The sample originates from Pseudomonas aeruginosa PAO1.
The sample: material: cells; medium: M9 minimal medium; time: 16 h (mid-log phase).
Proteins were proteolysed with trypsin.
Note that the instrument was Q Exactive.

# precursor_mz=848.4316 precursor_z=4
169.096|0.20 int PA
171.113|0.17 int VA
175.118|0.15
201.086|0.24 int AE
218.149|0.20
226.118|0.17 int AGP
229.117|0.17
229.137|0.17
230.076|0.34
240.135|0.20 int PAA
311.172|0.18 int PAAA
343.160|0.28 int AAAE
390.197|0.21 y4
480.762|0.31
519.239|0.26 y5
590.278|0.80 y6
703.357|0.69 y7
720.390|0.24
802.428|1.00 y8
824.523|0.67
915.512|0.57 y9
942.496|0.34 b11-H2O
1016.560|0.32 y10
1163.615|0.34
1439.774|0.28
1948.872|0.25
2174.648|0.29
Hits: {"FGVTAAAATVAAAGPAAAAAEEQTEFTIVLAEAGDK": "60%"}
Precursor neutral mass: 3389.697 Da